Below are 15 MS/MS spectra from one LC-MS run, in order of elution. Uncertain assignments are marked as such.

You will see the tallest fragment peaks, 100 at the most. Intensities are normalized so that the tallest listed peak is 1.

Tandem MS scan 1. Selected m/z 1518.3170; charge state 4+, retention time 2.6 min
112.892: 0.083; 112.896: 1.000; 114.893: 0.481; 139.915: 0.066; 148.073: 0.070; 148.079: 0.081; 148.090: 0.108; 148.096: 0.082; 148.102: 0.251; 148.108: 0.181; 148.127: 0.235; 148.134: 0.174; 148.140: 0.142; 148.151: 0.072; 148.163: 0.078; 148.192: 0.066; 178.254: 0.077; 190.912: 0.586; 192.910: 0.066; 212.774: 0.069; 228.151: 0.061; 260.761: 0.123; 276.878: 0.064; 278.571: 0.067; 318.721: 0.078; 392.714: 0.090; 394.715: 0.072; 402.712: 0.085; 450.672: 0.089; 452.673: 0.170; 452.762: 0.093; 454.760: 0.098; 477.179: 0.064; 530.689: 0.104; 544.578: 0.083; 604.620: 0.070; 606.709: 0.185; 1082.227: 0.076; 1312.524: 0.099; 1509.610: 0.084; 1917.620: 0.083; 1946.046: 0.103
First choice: no reliable match

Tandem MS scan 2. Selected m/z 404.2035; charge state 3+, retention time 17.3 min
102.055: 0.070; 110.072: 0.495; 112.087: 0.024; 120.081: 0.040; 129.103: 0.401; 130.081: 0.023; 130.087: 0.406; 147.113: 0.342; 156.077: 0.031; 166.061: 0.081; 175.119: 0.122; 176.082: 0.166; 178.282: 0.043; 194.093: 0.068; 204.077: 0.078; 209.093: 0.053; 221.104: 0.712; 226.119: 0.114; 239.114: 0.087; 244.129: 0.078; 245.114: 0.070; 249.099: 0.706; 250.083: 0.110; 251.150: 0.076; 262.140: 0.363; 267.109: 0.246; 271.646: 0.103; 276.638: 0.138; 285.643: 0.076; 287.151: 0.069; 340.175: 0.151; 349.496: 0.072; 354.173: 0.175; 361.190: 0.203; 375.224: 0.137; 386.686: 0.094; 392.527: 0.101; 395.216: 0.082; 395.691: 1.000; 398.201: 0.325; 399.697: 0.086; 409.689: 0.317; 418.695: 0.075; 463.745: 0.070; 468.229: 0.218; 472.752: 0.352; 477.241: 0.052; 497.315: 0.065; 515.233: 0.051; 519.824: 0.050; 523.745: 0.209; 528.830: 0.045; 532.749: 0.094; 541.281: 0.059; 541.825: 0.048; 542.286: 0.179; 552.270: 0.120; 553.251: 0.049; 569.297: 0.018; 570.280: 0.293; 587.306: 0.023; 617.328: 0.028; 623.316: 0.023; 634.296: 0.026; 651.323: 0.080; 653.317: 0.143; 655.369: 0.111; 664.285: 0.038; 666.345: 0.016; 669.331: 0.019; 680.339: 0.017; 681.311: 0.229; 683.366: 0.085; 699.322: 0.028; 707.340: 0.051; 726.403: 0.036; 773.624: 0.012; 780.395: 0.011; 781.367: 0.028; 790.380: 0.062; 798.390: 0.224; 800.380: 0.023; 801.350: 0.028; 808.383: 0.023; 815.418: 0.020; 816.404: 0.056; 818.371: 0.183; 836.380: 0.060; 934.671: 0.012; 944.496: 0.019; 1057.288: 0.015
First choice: EHFREHLDK (probable, 95%)
Fragment matches: 249.099 is b2-H2O, 110.072 is imm. H, 130.087 is y1-NH3, 129.103 is y1-H2O, 262.140 is y2, 472.752 is y7++, 147.113 is y1, 398.201 is prec-H2O+++, 409.689 is b6-H2O++, 570.280 is b4, 267.109 is b2, 681.311 is b5-H2O, 523.745 is b8-H2O++, 361.190 is y8+++, 818.371 is b6-H2O, 542.286 is a4, 276.638 is b4-H2O++, 375.224 is y3, 552.270 is b4-H2O, 532.749 is b8++, 239.114 is a2, 244.129 is y2-H2O, 251.150 is int(HL), 285.643 is b4++, 418.695 is b6++, 102.055 is a1, 463.745 is y7-H2O++, 245.114 is y2-NH3, 836.380 is b6, 541.281 is y8++, 553.251 is b4-NH3, 120.081 is imm. F, 699.322 is b5, 112.087 is imm. R-NH3, 808.383 is a6, 623.316 is y5-H2O, 944.496 is y7, 780.395 is y6-NH3

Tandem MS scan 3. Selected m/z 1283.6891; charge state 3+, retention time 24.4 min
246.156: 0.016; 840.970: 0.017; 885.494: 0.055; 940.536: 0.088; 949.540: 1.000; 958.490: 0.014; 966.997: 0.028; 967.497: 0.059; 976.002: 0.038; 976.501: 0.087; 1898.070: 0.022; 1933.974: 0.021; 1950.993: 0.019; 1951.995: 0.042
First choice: LSPPPSQSDQLLAESSSARPQLELHLRPQAARGRR (uncertain, 60%)
Fragment matches: 949.540 is y16++, 940.536 is y16-H2O++, 976.501 is b19++, 967.497 is b19-H2O++, 1951.995 is b19, 1898.070 is y16, 1933.974 is b19-H2O

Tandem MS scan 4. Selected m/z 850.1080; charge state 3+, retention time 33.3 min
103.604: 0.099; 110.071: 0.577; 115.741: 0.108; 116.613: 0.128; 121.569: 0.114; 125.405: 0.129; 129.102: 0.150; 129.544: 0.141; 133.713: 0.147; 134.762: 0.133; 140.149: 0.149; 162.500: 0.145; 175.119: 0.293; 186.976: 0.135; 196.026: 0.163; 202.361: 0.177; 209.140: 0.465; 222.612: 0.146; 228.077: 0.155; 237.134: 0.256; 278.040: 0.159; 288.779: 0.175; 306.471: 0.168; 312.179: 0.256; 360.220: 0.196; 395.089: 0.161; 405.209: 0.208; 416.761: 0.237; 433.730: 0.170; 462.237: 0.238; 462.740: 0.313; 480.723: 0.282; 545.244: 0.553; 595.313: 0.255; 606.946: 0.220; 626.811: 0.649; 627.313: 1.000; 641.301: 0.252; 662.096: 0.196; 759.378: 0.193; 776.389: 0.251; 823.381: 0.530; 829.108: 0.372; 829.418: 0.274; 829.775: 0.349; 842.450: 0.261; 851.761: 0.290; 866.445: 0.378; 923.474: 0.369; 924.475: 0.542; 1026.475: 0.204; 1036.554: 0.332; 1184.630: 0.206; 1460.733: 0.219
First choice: HVRVM[Oxidation]AGALEGDIFIGPKAEEHR (probable, 90%)
Fragment matches: 627.313 is b12++ isotope, 626.811 is b12++, 110.071 is imm. H, 209.140 is a2, 866.445 is y7, 923.474 is y8, 1036.554 is y9, 175.119 is y1, 312.179 is y2, 237.134 is b2, 641.301 is y5, 462.237 is y8++, 433.730 is y7++

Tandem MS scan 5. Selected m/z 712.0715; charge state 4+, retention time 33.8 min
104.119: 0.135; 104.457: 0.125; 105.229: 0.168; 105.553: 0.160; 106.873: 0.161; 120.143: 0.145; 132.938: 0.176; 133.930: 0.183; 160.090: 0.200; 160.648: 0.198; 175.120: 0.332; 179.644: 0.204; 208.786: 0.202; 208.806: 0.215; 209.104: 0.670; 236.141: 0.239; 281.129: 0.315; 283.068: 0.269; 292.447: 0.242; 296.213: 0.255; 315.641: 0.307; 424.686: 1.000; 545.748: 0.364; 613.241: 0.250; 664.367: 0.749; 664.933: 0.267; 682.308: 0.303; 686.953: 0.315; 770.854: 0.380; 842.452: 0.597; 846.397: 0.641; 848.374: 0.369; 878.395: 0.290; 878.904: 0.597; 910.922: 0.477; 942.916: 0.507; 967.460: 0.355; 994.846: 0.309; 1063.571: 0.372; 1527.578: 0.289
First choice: AHQSHSAEIESQIDRIC[Carbamidomethyl]EM[Oxidation]GEVM[Oxidation]R (probable, 90%)
Fragment matches: 424.686 is b8++, 209.104 is b2, 846.397 is y14-CH4SO++, 878.904 is y14++ isotope, 942.916 is y15++, 910.922 is y15-CH4SO++, 770.854 is y12++, 848.374 is b8, 545.748 is b10++, 175.120 is y1, 281.129 is b5++, 315.641 is b6-H2O++, 878.395 is y14++

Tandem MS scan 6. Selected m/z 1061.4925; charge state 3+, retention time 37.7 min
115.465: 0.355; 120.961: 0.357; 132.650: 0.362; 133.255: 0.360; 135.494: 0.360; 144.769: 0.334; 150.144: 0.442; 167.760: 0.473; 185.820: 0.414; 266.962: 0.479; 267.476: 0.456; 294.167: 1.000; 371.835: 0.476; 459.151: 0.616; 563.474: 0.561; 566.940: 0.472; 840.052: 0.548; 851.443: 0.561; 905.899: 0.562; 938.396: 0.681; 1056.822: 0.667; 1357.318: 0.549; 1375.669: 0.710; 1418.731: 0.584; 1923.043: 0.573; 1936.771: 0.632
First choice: unknown

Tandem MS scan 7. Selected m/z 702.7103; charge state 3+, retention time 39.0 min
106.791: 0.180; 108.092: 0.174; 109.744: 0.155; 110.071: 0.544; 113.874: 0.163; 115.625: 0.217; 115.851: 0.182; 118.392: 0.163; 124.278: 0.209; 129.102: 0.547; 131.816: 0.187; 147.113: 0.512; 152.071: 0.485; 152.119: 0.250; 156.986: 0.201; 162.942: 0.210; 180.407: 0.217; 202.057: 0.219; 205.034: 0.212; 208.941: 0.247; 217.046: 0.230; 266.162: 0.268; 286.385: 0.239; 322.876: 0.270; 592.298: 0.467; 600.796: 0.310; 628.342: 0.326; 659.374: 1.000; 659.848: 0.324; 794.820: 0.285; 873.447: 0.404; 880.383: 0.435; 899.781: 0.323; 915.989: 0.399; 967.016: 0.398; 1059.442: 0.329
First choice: no peptide assigned

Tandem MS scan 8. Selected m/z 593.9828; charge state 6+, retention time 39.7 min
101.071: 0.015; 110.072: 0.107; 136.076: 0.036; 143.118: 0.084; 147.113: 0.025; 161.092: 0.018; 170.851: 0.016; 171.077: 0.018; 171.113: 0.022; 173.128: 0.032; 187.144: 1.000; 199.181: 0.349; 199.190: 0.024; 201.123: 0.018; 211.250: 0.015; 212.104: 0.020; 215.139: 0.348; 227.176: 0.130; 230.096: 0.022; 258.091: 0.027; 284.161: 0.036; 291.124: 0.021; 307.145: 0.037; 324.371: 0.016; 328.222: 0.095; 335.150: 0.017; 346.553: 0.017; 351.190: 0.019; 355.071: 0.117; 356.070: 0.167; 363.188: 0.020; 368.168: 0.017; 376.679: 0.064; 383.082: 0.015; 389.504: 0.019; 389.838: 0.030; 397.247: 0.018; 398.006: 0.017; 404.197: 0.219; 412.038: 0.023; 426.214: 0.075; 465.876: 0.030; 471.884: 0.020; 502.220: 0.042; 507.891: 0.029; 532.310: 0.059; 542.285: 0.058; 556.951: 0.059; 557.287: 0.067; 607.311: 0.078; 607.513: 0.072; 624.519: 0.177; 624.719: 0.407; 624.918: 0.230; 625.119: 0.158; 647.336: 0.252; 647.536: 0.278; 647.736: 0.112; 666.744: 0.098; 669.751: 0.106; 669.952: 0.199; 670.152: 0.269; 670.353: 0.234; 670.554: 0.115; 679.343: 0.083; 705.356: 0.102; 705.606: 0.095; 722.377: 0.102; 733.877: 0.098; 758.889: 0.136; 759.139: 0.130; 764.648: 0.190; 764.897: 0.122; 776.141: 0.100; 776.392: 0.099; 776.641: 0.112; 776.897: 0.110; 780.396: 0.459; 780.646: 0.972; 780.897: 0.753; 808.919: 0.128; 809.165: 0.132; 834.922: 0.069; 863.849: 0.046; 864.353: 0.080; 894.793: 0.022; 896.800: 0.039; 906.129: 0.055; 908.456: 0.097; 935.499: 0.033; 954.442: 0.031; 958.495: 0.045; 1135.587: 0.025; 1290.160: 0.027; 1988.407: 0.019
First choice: TLLISTLHRPM[Oxidation]DLHVFHALRQPDVPNHPC[Carbamidomethyl]K (probable, 90%)
Fragment matches: 187.144 is a2, 215.139 is b2, 404.197 is y3, 110.072 is imm. H, 722.377 is y18+++, 908.456 is y15++, 328.222 is b3, 426.214 is y7++, 834.922 is y14++, 557.287 is y14+++ isotope, 376.679 is y6++, 556.951 is y14+++, 307.145 is y2, 147.113 is y1, 368.168 is y6-NH3++, 101.071 is imm. Q

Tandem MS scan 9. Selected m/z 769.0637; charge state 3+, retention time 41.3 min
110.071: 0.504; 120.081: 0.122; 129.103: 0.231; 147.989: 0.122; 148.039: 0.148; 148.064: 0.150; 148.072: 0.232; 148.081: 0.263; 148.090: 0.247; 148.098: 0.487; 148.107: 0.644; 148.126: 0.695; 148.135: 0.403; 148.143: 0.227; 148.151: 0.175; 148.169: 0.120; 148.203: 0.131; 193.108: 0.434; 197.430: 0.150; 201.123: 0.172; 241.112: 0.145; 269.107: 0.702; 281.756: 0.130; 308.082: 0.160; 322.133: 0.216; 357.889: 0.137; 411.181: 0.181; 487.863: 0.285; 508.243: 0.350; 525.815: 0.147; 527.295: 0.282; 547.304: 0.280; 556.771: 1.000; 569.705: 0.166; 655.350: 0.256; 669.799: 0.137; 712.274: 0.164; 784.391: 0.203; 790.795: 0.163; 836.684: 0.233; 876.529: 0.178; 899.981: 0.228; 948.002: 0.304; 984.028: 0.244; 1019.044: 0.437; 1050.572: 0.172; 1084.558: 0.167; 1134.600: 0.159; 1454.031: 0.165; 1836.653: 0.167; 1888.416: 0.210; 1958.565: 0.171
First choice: HMAAPLIGQLTRHEIEMTEK (uncertain, 60%)
Fragment matches: 269.107 is b2, 110.071 is imm. H, 1019.044 is y18++, 948.002 is y16++, 129.103 is y1-H2O, 322.133 is b3-H2O, 411.181 is b4, 1084.558 is y19++, 241.112 is a2

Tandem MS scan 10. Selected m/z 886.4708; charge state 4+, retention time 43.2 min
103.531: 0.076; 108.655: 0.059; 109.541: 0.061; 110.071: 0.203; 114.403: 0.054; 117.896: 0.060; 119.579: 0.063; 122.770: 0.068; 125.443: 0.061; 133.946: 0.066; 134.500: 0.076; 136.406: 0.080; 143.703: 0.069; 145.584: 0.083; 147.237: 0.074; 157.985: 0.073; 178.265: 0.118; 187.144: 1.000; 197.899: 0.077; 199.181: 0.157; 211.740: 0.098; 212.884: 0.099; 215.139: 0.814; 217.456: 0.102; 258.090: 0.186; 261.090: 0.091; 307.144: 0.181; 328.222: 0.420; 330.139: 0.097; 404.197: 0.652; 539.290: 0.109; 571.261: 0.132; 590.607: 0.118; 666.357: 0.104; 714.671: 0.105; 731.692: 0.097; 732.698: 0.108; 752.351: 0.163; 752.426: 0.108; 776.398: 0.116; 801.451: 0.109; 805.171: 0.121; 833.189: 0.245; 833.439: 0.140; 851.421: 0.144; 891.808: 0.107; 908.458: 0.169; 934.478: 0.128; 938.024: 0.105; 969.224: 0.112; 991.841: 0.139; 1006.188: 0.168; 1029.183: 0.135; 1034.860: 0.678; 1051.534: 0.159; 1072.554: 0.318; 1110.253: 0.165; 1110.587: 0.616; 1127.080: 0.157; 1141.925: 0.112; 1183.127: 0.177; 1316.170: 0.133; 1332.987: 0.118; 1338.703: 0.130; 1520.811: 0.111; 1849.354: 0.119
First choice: TLLISTLHRPMDLHVFHALRQPDVPNHPC[Carbamidomethyl]K (probable, 90%)
Fragment matches: 187.144 is a2, 215.139 is b2, 1034.860 is y26+++, 404.197 is y3, 1110.587 is y28+++ isotope, 328.222 is b3, 1072.554 is y27+++, 110.071 is imm. H, 258.090 is int(PC[Carbamidomethyl]), 307.144 is y2, 908.458 is y15++, 1110.253 is y28+++, 752.351 is y6, 851.421 is y7, 934.478 is y23+++, 938.024 is b16++

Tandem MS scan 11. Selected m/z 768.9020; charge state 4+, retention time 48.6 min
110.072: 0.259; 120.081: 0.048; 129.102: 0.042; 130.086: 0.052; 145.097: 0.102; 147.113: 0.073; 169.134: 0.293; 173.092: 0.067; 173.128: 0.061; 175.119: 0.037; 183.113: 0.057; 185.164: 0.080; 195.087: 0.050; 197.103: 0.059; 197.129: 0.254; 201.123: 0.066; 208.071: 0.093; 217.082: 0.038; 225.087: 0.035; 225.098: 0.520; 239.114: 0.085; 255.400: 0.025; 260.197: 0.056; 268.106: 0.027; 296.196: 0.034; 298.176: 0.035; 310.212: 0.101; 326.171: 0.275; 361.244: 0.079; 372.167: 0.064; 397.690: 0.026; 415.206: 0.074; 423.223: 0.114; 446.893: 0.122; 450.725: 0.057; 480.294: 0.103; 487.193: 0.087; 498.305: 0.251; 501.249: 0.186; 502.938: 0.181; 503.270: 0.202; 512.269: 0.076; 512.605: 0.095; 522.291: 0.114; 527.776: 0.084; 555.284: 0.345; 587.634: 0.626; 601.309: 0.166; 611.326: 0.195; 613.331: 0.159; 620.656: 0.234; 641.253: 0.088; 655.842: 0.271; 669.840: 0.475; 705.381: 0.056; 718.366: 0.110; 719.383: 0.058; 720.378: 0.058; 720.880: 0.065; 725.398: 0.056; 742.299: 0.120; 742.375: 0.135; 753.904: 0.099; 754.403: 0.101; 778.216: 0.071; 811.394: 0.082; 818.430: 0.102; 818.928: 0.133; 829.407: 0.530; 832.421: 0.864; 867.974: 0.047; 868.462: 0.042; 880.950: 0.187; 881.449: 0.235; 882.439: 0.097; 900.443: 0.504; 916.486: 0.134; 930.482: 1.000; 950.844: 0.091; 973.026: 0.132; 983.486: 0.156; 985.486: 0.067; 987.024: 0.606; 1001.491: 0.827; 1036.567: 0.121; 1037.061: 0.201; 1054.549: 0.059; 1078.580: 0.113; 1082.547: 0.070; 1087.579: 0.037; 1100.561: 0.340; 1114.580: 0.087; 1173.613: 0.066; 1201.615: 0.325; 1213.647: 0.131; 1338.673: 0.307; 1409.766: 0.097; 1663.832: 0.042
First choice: SHFDGVRALAFHPVEPVLVTASEDHTLK (secure, 99%)
Fragment matches: 930.482 is b17++, 832.421 is b15++, 1001.491 is y9, 587.634 is b16+++, 987.024 is b18++, 829.407 is y7, 225.098 is b2, 900.443 is y8, 669.840 is b12++, 555.284 is b15+++, 1100.561 is y10, 1201.615 is b11, 1338.673 is b12, 169.134 is int(PV-CO), 326.171 is int(PVE), 110.072 is imm. H, 197.129 is int(PV), 498.305 is y4, 881.449 is b16++ isotope, 620.656 is b17+++, 1037.061 is b19++ isotope, 880.950 is b16++, 501.249 is y9++, 601.309 is b11++, 613.331 is y5, 742.375 is y6, 1213.647 is y11, 446.893 is b12+++, 1036.567 is b19++, 423.223 is int(PVEP), 522.291 is int(PVEPV), 718.366 is b13++, 480.294 is y4-H2O, 145.097 is int(TA-CO), 310.212 is int(PVL), 882.439 is y8-H2O, 1409.766 is y13, 512.605 is b14+++ isotope, 487.193 is b4, 239.114 is int(HT), 527.776 is b10++, 811.394 is y7-H2O, 361.244 is y3, 512.269 is b14+++, 415.206 is y7++, 147.113 is y1, 1082.547 is y10-H2O, 173.092 is int(TA), 201.123 is int(VT), 1173.613 is a11, 372.167 is b3, 173.128 is int(VT-CO), 197.103 is a2, 1054.549 is b10, 450.725 is y8++, 183.113 is int(VT-H2O), 260.197 is y2, 705.381 is y13++, 130.086 is y1-NH3, 120.081 is imm. F, 867.974 is y16++, 1663.832 is b15, 129.102 is y1-H2O, 217.082 is int(SE)

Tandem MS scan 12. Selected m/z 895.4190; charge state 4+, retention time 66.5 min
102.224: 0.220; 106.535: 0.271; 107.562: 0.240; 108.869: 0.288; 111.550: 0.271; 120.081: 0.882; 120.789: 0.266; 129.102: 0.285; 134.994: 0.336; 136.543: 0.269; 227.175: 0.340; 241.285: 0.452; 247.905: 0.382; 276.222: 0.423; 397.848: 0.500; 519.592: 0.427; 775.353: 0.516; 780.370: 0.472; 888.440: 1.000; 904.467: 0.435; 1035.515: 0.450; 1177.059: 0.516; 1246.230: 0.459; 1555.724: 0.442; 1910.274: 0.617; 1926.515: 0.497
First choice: no reliable match

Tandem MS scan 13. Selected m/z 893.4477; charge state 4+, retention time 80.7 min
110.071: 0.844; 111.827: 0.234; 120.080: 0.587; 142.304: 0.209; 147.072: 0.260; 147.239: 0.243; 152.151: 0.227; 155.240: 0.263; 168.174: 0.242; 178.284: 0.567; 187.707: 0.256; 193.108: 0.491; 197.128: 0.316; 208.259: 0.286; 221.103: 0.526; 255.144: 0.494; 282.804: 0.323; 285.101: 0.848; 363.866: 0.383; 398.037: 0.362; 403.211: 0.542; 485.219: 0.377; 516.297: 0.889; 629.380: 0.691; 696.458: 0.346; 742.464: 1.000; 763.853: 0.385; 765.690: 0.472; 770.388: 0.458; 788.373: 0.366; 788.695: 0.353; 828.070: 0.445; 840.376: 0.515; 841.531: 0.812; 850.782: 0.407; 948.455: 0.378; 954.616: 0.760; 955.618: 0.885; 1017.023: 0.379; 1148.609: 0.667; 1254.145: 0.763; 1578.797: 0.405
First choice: HM[Oxidation]SLLTAFM[Oxidation]PDSFLRPGGDHDC[Carbamidomethyl]VLVLLLMPR (probable, 90%)
Fragment matches: 742.464 is y6, 516.297 is y4, 955.618 is y8 isotope, 285.101 is b2, 110.071 is imm. H, 841.531 is y7, 1254.145 is y22++, 954.616 is y8, 629.380 is y5, 120.080 is imm. F, 403.211 is y3, 221.103 is b2-CH4SO, 255.144 is y2-NH3, 770.388 is b7, 485.219 is b4

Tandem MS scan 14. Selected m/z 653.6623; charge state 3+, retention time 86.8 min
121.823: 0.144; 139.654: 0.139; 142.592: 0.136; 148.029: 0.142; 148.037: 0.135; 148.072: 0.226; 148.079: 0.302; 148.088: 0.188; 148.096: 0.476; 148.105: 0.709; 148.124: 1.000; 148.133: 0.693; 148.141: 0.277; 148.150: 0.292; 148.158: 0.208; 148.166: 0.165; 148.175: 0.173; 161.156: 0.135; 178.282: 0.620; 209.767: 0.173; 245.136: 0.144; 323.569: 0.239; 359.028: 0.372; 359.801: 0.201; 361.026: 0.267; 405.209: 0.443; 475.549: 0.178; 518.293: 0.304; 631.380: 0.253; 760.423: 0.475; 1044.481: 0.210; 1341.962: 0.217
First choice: FYFVGDEDLLEIIGNSK (probable, 90%)
Fragment matches: 760.423 is y7, 405.209 is y4, 518.293 is y5, 631.380 is y6

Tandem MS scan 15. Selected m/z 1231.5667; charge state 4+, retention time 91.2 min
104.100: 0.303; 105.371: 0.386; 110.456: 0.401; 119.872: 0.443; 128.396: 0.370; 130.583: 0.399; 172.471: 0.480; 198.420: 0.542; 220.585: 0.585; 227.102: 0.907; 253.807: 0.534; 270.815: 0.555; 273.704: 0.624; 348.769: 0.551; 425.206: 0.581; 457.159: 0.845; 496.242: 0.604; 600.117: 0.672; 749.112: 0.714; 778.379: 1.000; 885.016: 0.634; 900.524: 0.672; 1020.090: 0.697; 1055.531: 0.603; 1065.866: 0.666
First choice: unidentified

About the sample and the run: Sample species: Homo sapiens. Conditions of this sample: run type: fraction series; material: purified dynactin complex from brain; treatment: BS3 crosslinking; dose: 1.5 mM BS3; time: 2 hours crosslinking at 4 °C; extract: strong cation exchange crosslink enrichment; fraction: SCX fractions 24-27. The digest was prepared with trypsin. Data were collected on Orbitrap Fusion Lumos.